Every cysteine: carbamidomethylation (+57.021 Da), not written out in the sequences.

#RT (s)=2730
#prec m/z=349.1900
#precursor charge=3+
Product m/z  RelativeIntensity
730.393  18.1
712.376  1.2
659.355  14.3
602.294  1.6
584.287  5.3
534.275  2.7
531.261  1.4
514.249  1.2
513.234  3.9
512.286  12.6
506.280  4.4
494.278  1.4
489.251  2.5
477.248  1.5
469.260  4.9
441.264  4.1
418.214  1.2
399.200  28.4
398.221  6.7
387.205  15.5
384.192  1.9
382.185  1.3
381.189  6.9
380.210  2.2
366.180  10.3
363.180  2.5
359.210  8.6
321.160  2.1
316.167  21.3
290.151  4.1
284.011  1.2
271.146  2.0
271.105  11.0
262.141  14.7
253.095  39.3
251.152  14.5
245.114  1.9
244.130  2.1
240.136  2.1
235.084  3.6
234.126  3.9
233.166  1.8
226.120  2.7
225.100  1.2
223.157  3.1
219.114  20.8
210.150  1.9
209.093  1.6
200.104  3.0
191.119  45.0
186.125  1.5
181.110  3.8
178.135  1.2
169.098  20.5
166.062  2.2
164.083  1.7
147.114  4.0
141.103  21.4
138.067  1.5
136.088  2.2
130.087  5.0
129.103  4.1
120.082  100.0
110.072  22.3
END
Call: PAFAFLHDK (secure, 99%)
Modified residues: none
Formula: C51H72N12O12
Calculated monoisotopic mass: 1044.5393 Da
Error: +8.5 ppm
Backbone bonds with an ion: 7 of 8
Protein match: SURP and G-patch domain-containing protein 1 (SUGP1, Q8IWZ8)
Protein positions: 218-226
Species: Homo sapiens
Precursor neutral mass: 1044.548 Da
Stretches of unproven order: P1-A2
Marked peaks: y1 +K (147.114); y2 +D (262.141); y3 +H (399.200); y3++ (200.104); y4 +L (512.286); y5 +F (659.355); y6 +A (730.393); b2 +PA (169.098); b3 +F (316.167); b4 +A (387.205); b5 +F (534.275); y1-H2O (129.103); y1-NH3 (130.087); y2-H2O (244.130); y2-NH3 (245.114); y3-H2O (381.189); y4-H2O (494.278); y6-H2O (712.376); a2 (141.103); a4 (359.210); a5 (506.280); AF-CO internal (191.119); AF internal (219.114); LH-CO internal (223.157); HD-CO internal (225.100); LH internal (251.152); HD internal (253.095); AFA internal (290.151); FAF internal (366.180); FLH internal (398.221); AFLH internal (469.260); immonium H (110.072); immonium F (120.082)

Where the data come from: Sample source (organism): Homo sapiens. Precursors were fragmented using HCD.